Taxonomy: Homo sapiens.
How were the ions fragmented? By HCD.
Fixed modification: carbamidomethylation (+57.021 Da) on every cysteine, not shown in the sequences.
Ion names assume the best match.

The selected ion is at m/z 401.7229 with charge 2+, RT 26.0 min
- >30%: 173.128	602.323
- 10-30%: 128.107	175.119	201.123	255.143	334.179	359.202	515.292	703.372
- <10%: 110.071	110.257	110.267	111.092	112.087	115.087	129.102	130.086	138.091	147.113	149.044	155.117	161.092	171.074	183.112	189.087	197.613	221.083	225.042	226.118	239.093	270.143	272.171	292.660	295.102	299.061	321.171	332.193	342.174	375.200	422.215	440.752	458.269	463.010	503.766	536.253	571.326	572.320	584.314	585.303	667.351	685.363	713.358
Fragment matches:
175.12 y1 +R
272.17 y2 +P
359.20 y3 +S
458.27 y4 +V
515.29 y5 +G
602.32 y6 +S
703.37 y7 +T
201.12 b2 +VT
255.14 y2-NH3
342.17 y3-NH3
584.31 y6-H2O
585.30 y6-NH3
292.66 y6-H2O²⁺
685.36 y7-H2O
183.11 b2-H2O
270.14 b3-H2O
173.13 a2
161.09 int(TS-CO)
171.07 int(TS-H2O)
189.09 int(TS)
112.09 imm R-NH3
Potential peptides: {"VTSGVSPR": 0.99}
Calculated mass: 801.4345 Da
Precursor mass error: -4.0 ppm
Backbone bonds with an ion: 7 of 7
Protein: Arginine-hydroxylase NDUFAF5, mitochondrial (NDUFAF5, Q5TEU4)
Position in protein: 29-36
Protein's organism: Homo sapiens
Order not shown by the fragments: none